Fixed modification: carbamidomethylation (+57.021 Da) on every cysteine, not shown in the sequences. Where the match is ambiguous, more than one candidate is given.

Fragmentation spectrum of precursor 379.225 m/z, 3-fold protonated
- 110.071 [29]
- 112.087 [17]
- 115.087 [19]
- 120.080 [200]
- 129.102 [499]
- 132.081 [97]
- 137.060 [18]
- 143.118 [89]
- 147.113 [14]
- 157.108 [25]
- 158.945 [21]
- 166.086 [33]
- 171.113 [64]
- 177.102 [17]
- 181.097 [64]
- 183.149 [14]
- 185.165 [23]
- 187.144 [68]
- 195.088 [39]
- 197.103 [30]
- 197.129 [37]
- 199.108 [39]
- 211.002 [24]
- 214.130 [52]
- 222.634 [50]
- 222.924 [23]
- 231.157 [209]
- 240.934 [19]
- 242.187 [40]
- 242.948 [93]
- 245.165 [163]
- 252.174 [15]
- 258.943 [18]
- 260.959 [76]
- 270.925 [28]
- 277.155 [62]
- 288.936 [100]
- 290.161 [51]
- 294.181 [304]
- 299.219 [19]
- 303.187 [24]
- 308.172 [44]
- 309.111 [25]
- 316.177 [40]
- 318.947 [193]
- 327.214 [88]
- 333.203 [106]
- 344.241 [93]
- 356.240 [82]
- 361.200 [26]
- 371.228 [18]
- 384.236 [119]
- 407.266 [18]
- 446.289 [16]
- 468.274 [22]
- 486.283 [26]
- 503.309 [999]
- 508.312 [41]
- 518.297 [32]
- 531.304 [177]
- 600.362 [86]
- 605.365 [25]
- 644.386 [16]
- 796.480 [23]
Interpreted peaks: 166.086: y1 +F; 294.181: y2 +K; 407.266: y3 +I; 508.312: y4 +T; 605.365: y5 +P; 303.187: y5 2+; 171.113: b2 +GI; 327.214: b3 +R; 384.236: b4 +G; 531.304: b5 +F; 277.155: y2-NH3; 143.118: a2; 299.219: a3; 356.240: a4; 503.309: a5; 361.200: internal RGF; 112.087: imm. R-NH3; 120.080: imm. F
Candidate peptides:
1) GIRGFPTIKF [almost certain]
Share of listed intensity explained: 46%
Bonds covered: 8 of 9
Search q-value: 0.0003
Precursor neutral mass: 1134.653 Da

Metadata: The sample is from Caenorhabditis elegans. The sample: strain: syp-4::ha(ie29); gfp::cosa-1(meIs8); genotype: HA-tagged SYP-4, GFP-tagged COSA-1; material: meiotic nuclei from germline; time: young adult (48 hours after L1); medium: peptone-enriched nematode growth medium with E. coli OP50; treatment: bait: anti-HA antibody (SYP-4::HA); extract: anti-HA immunoprecipitation, in-gel digestion. Proteins were subjected to digestion with chymotrypsin.